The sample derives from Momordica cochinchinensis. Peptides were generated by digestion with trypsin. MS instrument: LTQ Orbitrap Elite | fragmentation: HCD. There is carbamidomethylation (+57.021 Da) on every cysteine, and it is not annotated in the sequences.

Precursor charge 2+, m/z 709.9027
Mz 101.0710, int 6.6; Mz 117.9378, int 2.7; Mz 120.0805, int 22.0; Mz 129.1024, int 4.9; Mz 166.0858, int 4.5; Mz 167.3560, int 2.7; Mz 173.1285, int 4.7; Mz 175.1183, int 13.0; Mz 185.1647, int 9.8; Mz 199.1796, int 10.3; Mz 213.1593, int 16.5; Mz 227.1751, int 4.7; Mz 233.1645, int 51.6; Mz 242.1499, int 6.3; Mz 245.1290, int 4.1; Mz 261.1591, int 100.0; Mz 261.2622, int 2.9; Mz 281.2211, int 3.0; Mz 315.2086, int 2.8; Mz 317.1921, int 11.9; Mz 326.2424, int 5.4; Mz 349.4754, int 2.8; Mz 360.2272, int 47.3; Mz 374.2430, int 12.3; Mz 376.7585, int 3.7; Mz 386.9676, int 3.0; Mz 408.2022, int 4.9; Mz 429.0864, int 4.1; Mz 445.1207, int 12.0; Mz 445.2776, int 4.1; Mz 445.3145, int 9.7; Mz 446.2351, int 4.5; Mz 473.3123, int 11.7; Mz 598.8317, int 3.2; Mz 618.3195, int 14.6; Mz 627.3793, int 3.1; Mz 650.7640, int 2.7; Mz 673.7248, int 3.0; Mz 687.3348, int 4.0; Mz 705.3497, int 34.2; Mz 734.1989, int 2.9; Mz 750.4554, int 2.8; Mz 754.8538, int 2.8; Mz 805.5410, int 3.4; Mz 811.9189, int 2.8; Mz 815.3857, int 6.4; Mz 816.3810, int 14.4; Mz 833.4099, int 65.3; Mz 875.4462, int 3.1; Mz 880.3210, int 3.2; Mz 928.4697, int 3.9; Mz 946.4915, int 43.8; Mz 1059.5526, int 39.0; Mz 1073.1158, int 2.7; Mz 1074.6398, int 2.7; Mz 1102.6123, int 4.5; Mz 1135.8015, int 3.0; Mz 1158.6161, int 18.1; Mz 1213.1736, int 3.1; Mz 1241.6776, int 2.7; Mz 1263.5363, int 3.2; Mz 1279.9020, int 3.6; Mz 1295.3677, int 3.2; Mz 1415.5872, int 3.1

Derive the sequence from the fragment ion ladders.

The precursor m/z of 709.9027 at charge 2+ translates to a neutral mass of 1417.791 Da.

y ions: C-terminus first, starting mass water plus a proton (19.018):
y1 175.1183: +156.1005 = R
y3 317.1921: +142.0738 = tentatively A + A
y4 446.2351: +129.0430 = E
y6 618.3195: +172.0844 = possibly A + T (order not shown)
y7 705.3497: +87.0302 = S
y8 833.4099: +128.0602 = Q
y9 946.4915: +113.0816 = L/I
End of the y ladder to MH+: 472.31 = an open gap

Reading from the N-terminal end, the b series starts at a proton (1.007):
b2 261.1591: +260.1518 = possibly F + L/I (order not shown)
b3 360.2272: +99.0681 = V
b4 473.3123: +113.0851 = L/I
b ion 1102.6123: +629.3000 = an open gap
Between the last b ion and the whole peptide (MH+ - H2O): 298.18 = an open gap

These steps get as far as [260.1518 Da]VLLQS[172.0844 Da]E[142.0738 Da]R, leaving the gaps open. Any L could be I.

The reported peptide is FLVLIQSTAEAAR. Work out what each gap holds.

260.1518 = FL (calculated 260.152)
172.0844 = TA (calculated 172.085)
142.0738 = AA (calculated 142.074)
Peptide mass: 1417.793 Da (calculated).

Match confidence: firm
Peaks accounted for: 175.1183 (y1), 317.1921 (y3), 446.2351 (y4), 618.3195 (y6), 705.3497 (y7), 833.4099 (y8), 946.4915 (y9), 261.1591 (b2), 360.2272 (b3), 473.3123 (b4), 1102.6123 (b10), 687.3348 (y7-H2O), 816.3810 (y8-NH3), 408.2022 (y8-H2O^2), 233.1645 (a2), 445.3145 (a4), 185.1647 (int(LV-CO)), 199.1796 (int(LI-CO)), 213.1593 (int(LV)), 227.1751 (int(LI)), 242.1499 (int(IQ)), 326.2424 (int(LVL)), 101.0710 (imm. Q), 120.0805 (imm. F)